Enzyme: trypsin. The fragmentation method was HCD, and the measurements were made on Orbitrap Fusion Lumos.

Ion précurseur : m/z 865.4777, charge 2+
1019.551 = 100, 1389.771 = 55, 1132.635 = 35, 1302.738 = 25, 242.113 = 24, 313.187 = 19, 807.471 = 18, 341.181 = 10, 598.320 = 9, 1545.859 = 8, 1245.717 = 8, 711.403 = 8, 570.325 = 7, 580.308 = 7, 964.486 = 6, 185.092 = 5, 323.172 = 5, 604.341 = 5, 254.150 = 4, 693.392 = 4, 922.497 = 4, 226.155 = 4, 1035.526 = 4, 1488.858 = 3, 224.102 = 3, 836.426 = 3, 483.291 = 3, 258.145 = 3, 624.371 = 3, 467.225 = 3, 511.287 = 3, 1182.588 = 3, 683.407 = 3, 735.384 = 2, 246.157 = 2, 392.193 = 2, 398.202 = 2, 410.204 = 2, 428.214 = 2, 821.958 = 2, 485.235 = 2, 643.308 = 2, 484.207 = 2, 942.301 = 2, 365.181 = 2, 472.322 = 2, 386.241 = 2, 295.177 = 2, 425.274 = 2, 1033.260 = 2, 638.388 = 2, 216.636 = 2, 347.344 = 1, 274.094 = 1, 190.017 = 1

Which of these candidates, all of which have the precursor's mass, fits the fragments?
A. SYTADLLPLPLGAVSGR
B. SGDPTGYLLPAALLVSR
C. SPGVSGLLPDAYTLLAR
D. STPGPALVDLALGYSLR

C
The matched b and y ions number 1 for A, 1 for B, 18 for C and 1 for D.

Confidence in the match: high
What each peak is:
- b2, 185.092
- b3-H2O, 224.102
- b3, 242.113
- y2, 246.157
- int(PGV), 254.150
- int(SGL), 258.145
- a4, 313.187
- b4-H2O, 323.172
- b4, 341.181
- int(PGVSG), 398.202
- b5-H2O, 410.204
- b5, 428.214
- b6-H2O, 467.225
- y4, 472.322
- b6, 485.235
- int(PGVSGL), 511.287
- a7, 570.325
- b7-H2O, 580.308
- b7, 598.320
- a8, 683.407
- b8-H2O, 693.392
- b8, 711.403
- y7, 807.471
- y16^2+, 821.958
- y8, 922.497
- y9, 1019.551
- y10, 1132.635
- y11, 1245.717
- y12, 1302.738
- y13, 1389.771
- y15, 1545.859